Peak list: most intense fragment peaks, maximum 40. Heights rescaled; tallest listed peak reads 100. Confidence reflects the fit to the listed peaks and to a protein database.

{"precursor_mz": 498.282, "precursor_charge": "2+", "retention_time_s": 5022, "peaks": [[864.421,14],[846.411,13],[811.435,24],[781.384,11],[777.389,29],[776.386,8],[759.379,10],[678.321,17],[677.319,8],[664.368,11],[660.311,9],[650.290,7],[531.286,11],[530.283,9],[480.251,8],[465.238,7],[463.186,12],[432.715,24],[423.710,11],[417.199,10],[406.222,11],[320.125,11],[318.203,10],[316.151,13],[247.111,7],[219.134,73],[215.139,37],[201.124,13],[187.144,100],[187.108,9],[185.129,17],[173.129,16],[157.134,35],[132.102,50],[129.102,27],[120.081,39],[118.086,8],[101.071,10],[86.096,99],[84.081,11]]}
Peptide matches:
- ALFGLQFTV: 70%
- ALFGDVKFV: 5%
Measured neutral mass: 994.549 Da
Interpreted peaks, taking the likeliest candidate: 118.09: y(1)+; 219.13: y(2)+; 664.37: y(6)+; 811.44: y(7)+; 185.13: b(2)+; 201.12: y(2)-H2O+; 157.13: a(2)+; 86.10: imm. L/I; 101.07: imm. Q; 120.08: imm. F
Probably mixed in: TLSDIM[Oxidation]VSL/2 at m/z 497.76, with 132.10: y(1)+; 215.14: b(2)+; 318.20: y(3)+; 417.20: b(4)+; 465.24: y(4)+; 530.28: b(5)+; 677.32: b(6)+; 776.39: b(7)+

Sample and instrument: The sample under study is from Homo sapiens. No protease digestion was performed before the peptides were measured. The mass spectrometer used was Orbitrap Fusion, with HCD as the fragmentation method.